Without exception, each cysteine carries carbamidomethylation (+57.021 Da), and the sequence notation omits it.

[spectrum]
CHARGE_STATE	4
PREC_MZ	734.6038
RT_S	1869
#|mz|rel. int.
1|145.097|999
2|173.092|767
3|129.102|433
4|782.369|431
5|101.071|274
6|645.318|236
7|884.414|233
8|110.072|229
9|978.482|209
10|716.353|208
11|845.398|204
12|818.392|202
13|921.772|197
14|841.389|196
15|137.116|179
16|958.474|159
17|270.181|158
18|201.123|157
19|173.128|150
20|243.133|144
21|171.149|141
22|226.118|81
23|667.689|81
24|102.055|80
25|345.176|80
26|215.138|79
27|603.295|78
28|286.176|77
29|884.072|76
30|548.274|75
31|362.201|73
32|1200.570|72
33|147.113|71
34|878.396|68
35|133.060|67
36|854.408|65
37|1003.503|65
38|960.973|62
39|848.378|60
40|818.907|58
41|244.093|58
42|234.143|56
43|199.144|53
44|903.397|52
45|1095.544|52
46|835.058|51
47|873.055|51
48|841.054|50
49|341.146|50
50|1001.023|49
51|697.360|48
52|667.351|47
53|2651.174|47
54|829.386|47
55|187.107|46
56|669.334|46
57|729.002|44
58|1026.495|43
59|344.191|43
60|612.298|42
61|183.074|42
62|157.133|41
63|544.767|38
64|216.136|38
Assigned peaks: Imm-Q = 101.071, Imm-E = 102.055, Imm-H = 110.072, y1-18 = 129.102, a2 = 145.097, y1 = 147.113, b2 = 173.092, int LE-28 = 215.138, y2-18 = 216.136, int PQ = 226.118, y2 = 234.143, int LE = 243.133, int EN = 244.093, b3 = 286.176, int PQD = 341.146, y3-18 = 344.191, y3-17 = 345.176, y3 = 362.201, y5 = 548.274, y11-18^2 = 603.295, y11^2 = 612.298, y6 = 645.318, y7 = 716.353, y14^2 = 782.369, y22^3 = 841.054, y8 = 845.398, b15-17^2 = 848.378, y23^3 = 884.072, y23^3 M+1 = 884.414, y24^3 = 921.772, y9 = 958.474, y10 = 1095.544
Peptide: TALEENETQKEVPQDQHLEAPADQSK, high, 99%
Modified residues: none | Elemental formula: C122H195N35O49 | Theoretical neutral mass: 2934.3843 Da | Precursor error: +0.6 ppm | Share of listed intensity explained: 68% | Bond coverage: 14 of 25 | From protein: Small ribosomal subunit protein mS23 (MRPS23, Q9Y3D9) | Residues: 160-185 | Organism: Homo sapiens | Precursor neutral mass: 2934.386 Da | Order taken from the database: T1-A2, E5-V12, P13-D15, A22-D23

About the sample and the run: Organism(s): Homo sapiens. Acquired with HCD fragmentation.